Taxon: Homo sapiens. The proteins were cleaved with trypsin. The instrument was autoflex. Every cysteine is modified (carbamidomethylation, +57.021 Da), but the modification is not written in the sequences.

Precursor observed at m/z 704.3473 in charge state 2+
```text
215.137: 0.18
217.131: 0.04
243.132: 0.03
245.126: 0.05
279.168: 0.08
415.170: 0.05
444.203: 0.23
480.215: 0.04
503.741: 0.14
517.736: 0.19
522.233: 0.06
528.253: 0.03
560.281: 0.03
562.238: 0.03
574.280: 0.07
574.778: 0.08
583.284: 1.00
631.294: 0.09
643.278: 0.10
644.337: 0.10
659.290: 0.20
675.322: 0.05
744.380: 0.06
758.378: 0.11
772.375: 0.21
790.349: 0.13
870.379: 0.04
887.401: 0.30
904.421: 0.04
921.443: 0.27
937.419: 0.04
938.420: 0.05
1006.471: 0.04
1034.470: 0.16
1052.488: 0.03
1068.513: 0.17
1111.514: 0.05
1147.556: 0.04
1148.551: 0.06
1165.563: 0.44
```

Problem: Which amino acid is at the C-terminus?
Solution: L/I = leucine or isoleucine.

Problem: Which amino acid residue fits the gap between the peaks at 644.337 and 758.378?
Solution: Between the peaks lies a gap of 114.041, matching asparagine (N), for which the residue mass is 114.043.

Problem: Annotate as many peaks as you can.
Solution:
y2	279.168
y5	644.337
y6	758.378
y7	921.443
y8	1068.513
y9	1165.563
y9(2+)	583.284
b2	243.132
y7-NH3	904.421
y9-H2O	1147.556
y9-H2O(2+)	574.280
b9-H2O	1111.514
a2	215.137
int. PF-CO	217.131
int. PF	245.126
int. YNH	415.170
int. NHLD	480.215
int. PFYN	522.233
int. YNHL	528.253
int. FYNH	562.238
int. PFYNH	659.290
int. PFYNHL	772.375
y9-H2O(2+) iso1	574.778

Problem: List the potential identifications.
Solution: EIPFYNHLDFI, probability 0.99

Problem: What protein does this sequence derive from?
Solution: Gastric triacylglycerol lipase (LIPF, P07098), residues 366 to 376.

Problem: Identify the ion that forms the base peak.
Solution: For m/z 583.284, the assignment is y9(2+): the last 9 residues (PFYNHLDFI), charge 2+.

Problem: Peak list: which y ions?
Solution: y2, y5, y6, y7, y8 and y9.